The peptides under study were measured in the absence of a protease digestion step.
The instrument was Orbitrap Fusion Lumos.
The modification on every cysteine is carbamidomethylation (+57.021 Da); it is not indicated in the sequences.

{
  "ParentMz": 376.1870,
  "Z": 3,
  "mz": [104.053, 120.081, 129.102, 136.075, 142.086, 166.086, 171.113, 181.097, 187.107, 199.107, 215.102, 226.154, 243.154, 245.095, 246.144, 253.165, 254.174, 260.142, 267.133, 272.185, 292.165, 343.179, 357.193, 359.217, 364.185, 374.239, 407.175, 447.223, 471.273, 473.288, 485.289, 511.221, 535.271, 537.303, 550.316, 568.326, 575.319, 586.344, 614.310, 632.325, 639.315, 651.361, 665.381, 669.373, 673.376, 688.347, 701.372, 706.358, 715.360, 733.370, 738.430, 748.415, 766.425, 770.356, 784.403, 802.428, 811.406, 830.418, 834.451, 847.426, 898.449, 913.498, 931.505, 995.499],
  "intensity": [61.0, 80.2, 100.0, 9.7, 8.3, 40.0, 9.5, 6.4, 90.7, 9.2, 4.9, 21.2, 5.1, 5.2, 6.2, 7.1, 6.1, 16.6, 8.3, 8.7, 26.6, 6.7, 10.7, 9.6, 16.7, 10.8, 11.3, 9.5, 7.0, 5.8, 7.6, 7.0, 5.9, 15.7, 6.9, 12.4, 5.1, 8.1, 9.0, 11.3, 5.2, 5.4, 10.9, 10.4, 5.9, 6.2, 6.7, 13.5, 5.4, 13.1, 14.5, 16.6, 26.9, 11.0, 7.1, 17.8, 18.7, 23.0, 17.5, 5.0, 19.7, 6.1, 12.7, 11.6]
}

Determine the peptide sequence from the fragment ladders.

The 3+ precursor at m/z 376.1870 corresponds to a neutral mass of 1125.539 Da.

y series, reading in from the C-terminus, initial value water plus a proton (19.018):
y1 166.086: +147.068 = F
y2 267.133: +101.047 = T
y3 364.185: +97.052 = P
y4 511.221: +147.036 = M(+15.99)
y5 639.315: +128.094 = K
y6 770.356: +131.041 = M
y7 898.449: +128.093 = K
y8 995.499: +97.050 = P
From the last y ion up to MH+: 131.05 = M

The matching peptide is MPKMKM[Oxidation]PTF; 1125.538 Da is its calculated mass.

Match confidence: very likely
Alternatives: MPKM[Oxidation]KMPTF (long shot)
Annotation, assuming the first: 104.053 imm M | 120.081 imm F | 166.086 y(1) | 267.133 y(2) | 357.193 b(3) | 364.185 y(3) | 407.175 int MKM[Oxidation] | 447.223 y(4)-CH4SO | 485.289 int PKMK | 511.221 y(4) | 535.271 int KMKM[Oxidation] | 575.319 y(5)-CH4SO | 632.325 int PKMKM[Oxidation] | 639.315 y(5) | 706.358 y(6)-CH4SO | 770.356 y(6) | 834.451 y(7)-CH4SO | 898.449 y(7) | 931.505 y(8)-CH4SO | 995.499 y(8)